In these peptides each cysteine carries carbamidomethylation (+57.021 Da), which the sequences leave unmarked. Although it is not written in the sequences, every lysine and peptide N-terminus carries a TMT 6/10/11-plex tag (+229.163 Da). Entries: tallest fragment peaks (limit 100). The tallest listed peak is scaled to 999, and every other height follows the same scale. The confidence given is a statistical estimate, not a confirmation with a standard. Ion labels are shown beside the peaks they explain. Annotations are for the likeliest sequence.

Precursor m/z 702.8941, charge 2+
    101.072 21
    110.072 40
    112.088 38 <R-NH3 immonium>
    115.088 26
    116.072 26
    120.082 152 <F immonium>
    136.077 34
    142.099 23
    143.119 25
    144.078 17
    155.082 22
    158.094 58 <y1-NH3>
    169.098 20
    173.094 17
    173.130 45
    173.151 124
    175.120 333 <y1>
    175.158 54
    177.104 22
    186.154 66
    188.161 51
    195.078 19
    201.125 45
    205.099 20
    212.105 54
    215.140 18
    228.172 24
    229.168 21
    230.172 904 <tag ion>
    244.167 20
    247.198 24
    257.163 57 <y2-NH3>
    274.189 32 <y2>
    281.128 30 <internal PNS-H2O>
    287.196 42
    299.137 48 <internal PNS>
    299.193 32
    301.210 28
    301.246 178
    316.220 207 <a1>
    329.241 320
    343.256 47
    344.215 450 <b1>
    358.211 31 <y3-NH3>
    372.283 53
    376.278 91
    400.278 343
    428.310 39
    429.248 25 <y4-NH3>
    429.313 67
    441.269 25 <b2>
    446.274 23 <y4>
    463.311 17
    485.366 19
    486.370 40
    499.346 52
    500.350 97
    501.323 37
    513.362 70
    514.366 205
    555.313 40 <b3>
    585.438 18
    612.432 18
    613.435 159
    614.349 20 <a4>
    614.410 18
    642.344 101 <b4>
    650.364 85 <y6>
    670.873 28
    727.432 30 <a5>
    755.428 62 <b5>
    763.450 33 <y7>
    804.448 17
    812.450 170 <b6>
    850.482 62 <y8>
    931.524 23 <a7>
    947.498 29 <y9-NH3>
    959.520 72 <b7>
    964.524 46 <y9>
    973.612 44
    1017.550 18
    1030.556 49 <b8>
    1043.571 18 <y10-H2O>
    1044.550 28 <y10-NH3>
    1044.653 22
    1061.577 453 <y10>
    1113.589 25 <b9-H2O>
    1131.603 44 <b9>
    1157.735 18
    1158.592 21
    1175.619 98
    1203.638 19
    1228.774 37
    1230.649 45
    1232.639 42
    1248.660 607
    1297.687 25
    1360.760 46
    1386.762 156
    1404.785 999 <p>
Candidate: NPNSIGFATVR (firm, 99%)
Mods: only the fixed ones
Monoisotopic mass: 1403.7724 Da
Cleavages seen: 10 of 10
Protein: 4-hydroxy-tetrahydrodipicolinate reductase (dapB, Q0K705)

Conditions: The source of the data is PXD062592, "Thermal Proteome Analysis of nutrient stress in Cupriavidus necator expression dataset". Sample origin: Cupriavidus necator H16. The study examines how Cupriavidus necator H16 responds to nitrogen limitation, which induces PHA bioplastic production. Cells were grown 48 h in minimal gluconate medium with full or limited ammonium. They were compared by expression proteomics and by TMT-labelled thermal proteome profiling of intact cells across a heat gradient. The sample: strain: H16; material: cells. Protein cleavage by trypsin. The data come from Q Exactive. Multiply charged fragments may be listed at their singly charged m/z, since the data were charge-deconvoluted.